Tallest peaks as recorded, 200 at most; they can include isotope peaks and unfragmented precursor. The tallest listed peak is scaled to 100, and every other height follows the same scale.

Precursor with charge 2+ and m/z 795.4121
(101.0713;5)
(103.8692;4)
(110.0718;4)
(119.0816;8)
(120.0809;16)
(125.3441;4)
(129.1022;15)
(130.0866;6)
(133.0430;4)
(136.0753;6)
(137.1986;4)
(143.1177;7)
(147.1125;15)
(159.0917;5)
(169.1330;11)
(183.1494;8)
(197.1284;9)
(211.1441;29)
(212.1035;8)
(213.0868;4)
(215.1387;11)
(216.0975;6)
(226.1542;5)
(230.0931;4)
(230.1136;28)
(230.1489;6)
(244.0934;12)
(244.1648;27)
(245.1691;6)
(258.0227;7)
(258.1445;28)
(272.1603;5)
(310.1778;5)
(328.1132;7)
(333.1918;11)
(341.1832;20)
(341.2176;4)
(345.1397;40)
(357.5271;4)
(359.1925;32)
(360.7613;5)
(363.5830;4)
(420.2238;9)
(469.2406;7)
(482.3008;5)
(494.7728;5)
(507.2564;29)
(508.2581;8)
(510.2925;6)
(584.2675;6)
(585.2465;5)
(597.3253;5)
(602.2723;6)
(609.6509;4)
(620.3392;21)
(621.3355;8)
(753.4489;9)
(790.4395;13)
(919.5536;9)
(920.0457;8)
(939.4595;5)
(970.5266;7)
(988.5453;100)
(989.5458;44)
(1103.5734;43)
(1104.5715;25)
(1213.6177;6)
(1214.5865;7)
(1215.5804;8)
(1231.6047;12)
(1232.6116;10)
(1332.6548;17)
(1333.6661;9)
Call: SGITQDPTGILSSWK (confidence 99%)
Modified residues: none | Theoretical neutral mass: 1588.8097 Da | Mass error: -0.0 ppm | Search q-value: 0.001 | Observed mass: 1588.810 Da
Fragment annotation: 147.1125: y1, 333.1918: y2, 420.2238: y3, 507.2564: y4, 620.3392: y5, 790.4395: y7, 988.5453: y9, 494.7728: y9²⁺, 1103.5734: y10, 258.1445: b3, 359.1925: b4, 602.2723: b6, 129.1022: y1-H2O, 130.0866: y1-NH3, 970.5266: y9-H2O, 1213.6177: y11-H2O, 341.1832: b4-H2O, 469.2406: b5-H2O, 584.2675: b6-H2O, 585.2465: b6-NH3, 230.1489: a3, 197.1284: internal IT-H2O, 212.1035: internal TQ-H2O, 213.0868: internal DP, 215.1387: internal IT, 216.0975: internal QD-CO, 230.1136: internal TQ, 244.0934: internal QD, 272.1603: internal GIT, 345.1397: internal TQD, 101.0713: immonium Q, 159.0917: immonium W, 508.2581: y4 iso1, 989.5458: y9 iso1, 1104.5715: y10 iso1

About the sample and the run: Species in the dataset: Physcomitrium patens and Arabidopsis thaliana. enzyme=trypsin. Acquisition was done on Q Exactive.